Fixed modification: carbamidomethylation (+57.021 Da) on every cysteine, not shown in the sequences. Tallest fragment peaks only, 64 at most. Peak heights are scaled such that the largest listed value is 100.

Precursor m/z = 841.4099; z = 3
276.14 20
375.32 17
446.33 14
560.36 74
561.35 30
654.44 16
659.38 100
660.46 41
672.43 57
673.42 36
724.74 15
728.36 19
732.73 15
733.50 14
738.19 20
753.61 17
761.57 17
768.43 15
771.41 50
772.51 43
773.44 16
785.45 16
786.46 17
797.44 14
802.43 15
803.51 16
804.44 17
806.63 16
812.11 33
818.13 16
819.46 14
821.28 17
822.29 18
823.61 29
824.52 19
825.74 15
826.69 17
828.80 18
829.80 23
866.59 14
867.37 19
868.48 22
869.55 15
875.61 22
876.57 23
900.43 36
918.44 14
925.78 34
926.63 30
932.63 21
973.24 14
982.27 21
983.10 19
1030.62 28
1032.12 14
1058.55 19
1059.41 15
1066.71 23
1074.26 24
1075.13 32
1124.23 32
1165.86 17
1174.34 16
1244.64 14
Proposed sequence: VDVGSTLVESAGETM[Oxidation]DE[Methyl]IVNAVTR
Assignment confidence: 80%
Lower-ranked matches: VDVGSTLVESAGETM[Oxidation]D[Methyl]EIVNAVTR 10%
These differ only in where the modification sits.
Neutral mass: 2521.208 Da
Explained peaks for the leading candidate: 276.14 (y2), 375.32 (y3), 446.33 (y4), 560.36 (y5), 659.38 (y6), 772.51 (y7), 1030.62 (y9), 732.73 (y13++), 768.43 (y14++), 812.11 (y15++), 876.57 (y16++), 925.78 (y17++), 672.43 (b7), 771.41 (b8), 900.43 (b9), 1058.55 (b11), 1244.64 (b13), 804.44 (b16++), 932.63 (b18++), 1124.23 (b22++), 654.44 (b7-H2O), 982.27 (b19++ or y18++), 561.35 (y5 isotope), 660.46 (y6 isotope), 773.44 (y7 isotope), 1059.41 (b11 isotope)

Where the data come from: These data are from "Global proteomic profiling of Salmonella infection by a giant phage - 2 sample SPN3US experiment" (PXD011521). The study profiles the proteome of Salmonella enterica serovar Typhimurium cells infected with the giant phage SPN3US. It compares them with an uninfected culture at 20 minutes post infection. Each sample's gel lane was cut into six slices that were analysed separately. The digest was prepared with trypsin. Data were collected on LTQ Orbitrap Velos. Expect fragment mass errors of up to 0.5 m/z.